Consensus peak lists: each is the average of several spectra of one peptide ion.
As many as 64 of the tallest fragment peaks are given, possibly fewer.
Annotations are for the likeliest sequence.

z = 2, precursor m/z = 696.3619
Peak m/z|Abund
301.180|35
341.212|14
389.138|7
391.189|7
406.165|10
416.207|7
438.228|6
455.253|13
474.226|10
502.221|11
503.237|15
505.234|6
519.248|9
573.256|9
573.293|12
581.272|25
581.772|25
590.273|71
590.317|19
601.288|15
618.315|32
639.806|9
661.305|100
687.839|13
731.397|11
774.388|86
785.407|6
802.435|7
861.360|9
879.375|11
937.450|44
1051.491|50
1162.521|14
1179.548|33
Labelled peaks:
y3	301.180
b3	341.212
int NYI	391.189
int QNY	406.165
y4	416.207
b4-NH3	438.228
b4	455.253
y5	503.237
int VQNY	505.234
int QNYI	519.248
y11-H2O++	581.272
y11-NH3++	581.772
y6	590.273
a5	590.317
b5-NH3	601.288
b5	618.315
y12++	639.806
y7	661.305
precursor-NH3++	687.839
b6	731.397
y8	774.388
b7-NH3	785.407
b7	802.435
y9	937.450
y10	1051.491
y11-NH3	1162.521
y11	1179.548
Plausible peptides:
1. LVQNYIASSDPGK | 0.99
Molecular formula: C61H98N16O21
Intensity explained: 91%
Cleavages seen: 10 of 12
Protein's organism: Zea mays
Order not shown by the fragments: P11-K13

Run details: Origin (species): Zea mays. MS/MS fragmentation: CID.